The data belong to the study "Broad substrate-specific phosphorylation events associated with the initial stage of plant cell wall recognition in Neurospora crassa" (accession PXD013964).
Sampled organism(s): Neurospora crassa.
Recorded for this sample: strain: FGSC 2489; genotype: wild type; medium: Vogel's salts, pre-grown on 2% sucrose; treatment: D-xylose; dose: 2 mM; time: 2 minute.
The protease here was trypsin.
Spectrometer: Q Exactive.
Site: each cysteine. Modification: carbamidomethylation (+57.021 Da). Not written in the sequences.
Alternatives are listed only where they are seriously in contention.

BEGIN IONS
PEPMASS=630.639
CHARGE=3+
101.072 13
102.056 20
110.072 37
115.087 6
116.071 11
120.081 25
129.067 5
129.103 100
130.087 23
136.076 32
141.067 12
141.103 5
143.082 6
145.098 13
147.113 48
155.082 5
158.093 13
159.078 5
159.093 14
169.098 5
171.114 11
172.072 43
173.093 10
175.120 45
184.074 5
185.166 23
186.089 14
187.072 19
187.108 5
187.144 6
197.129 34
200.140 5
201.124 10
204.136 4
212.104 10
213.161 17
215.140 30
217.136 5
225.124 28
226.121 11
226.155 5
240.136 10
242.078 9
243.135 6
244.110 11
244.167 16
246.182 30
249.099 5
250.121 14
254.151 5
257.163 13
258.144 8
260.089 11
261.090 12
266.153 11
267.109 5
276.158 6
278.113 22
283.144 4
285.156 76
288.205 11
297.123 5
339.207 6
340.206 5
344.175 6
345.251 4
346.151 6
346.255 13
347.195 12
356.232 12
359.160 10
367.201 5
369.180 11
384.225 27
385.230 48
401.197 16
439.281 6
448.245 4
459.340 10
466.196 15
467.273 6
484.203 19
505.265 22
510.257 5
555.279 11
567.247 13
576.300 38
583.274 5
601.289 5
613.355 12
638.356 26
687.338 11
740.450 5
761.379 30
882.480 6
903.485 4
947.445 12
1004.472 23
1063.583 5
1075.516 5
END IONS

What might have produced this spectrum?
ELGSDVLTAGGEGQAGTAEK [99%]

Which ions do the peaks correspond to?
101.072 -> immonium Q; 102.056 -> a1+; 129.103 -> y1-H2O+; 130.087 -> y1-NH3+; 147.113 -> y1+; 186.089 -> int(AGG); 215.140 -> a2+; 225.124 -> b2-H2O+; 242.078 -> int(GSD-H2O); 243.135 -> b2+; 258.144 -> y2-H2O+; 260.089 -> int(GSD); 276.158 -> y2+; 344.175 -> y7-NH3++; 347.195 -> y3+; 359.160 -> int(GSDV); 369.180 -> b4-H2O+; 448.245 -> y4+; 484.203 -> b5-H2O+; 505.265 -> y5+; 576.300 -> y6+; 583.274 -> b6-H2O+; 601.289 -> b6+; 687.338 -> y7-NH3+; 761.379 -> y8+; 947.445 -> y10+; 1004.472 -> y11+; 1075.516 -> y12+

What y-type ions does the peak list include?
y1, y2, y3, y4, y5, y6, y8, y10, y11 and y12.

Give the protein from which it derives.
Mitochondrial import receptor subunit tom22 (tom22, Q07335), residues 121 to 140.